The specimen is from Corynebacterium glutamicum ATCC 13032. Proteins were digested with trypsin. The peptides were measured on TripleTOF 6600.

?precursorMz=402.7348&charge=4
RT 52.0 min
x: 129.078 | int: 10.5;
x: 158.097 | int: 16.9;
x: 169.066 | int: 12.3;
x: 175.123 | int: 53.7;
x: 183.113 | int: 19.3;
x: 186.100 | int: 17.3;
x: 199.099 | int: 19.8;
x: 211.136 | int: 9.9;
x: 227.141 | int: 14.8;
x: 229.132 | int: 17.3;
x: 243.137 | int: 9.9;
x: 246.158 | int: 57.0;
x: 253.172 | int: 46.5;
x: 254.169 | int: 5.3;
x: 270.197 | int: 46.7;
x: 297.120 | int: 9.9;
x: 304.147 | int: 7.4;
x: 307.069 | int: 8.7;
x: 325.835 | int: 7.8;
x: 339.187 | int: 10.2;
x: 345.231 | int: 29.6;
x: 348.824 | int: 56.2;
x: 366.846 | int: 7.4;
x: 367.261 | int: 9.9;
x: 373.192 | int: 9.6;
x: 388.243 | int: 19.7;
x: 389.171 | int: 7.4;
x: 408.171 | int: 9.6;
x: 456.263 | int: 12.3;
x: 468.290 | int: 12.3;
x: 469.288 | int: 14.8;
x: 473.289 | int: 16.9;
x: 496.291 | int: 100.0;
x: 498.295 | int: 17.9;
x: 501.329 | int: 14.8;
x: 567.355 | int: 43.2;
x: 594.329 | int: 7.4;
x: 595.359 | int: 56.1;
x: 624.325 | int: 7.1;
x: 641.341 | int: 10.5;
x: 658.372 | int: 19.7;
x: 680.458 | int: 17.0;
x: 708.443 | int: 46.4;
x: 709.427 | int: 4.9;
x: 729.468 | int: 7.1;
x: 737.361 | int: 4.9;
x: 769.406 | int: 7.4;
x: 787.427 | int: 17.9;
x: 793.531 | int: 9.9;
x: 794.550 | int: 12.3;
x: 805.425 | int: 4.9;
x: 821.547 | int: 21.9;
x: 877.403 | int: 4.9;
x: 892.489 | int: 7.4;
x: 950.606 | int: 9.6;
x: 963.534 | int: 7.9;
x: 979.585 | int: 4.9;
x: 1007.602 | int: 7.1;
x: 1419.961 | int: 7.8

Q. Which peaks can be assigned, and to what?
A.
m/z 246.16: y2+
m/z 345.23: y3+
m/z 473.29: y4+
m/z 658.37: y6+
m/z 787.43: y7+
m/z 270.20: b2+
m/z 496.29: b4+
m/z 595.36: b5+
m/z 708.44: b6+
m/z 821.55: b7+
m/z 1007.60: b9+
m/z 158.10: y1-NH3+
m/z 229.13: y2-NH3+
m/z 456.26: y4-NH3+
m/z 641.34: y6-NH3+
m/z 769.41: y7-H2O+
m/z 498.30: y9-H2O++
m/z 253.17: b2-NH3+
m/z 175.12: b3-H2O++
m/z 680.46: a6+
m/z 243.14: internal LE

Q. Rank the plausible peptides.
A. LRPEVLLEGQQVAR
Assignment confidence: 99%
Also possible: n/a

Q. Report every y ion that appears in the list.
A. y2, y3, y4, y6 and y7.

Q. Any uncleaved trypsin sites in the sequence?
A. Count: 0.

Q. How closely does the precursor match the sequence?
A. The calculated value is m/z 402.7361, and the resulting error is -3.3 ppm.